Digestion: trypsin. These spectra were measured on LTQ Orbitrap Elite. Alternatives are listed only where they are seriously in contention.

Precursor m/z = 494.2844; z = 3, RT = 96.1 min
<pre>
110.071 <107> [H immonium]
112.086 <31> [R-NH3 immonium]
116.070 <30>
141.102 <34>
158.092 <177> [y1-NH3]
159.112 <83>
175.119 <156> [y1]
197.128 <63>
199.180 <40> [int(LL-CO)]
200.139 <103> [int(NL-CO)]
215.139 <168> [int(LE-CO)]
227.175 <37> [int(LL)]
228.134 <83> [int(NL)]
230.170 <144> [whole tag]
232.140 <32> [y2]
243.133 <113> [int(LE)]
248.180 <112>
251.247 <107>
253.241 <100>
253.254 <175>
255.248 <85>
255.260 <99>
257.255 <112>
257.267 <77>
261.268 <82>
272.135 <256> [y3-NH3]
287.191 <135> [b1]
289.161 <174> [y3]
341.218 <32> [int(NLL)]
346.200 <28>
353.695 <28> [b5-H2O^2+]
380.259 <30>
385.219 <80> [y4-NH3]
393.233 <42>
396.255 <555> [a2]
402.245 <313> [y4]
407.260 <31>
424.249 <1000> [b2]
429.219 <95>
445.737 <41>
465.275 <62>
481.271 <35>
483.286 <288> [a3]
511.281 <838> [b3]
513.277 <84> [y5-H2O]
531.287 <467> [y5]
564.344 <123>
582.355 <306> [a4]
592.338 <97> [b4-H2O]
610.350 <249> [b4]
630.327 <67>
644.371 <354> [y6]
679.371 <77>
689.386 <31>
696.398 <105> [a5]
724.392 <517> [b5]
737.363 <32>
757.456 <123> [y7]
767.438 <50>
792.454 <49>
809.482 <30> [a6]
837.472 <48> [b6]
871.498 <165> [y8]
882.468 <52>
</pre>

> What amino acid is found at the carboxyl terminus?
Arginine, written R.

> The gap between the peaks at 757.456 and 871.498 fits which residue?
The interval measures 114.042 and matches asparagine (N), residue mass 114.043.

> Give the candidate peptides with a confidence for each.
#1 (+229.16)-GHSVNLLEIGGR (99%)

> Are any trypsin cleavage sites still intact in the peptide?
No site was missed.

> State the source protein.
Vitellogenin domain-containing protein (MGAL_10B076141, A0A8B6HLJ4), residues 674 to 685 (other genes whose proteins hold it: 2).

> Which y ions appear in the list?
y1, y2, y3, y4, y5, y6, y7 and y8.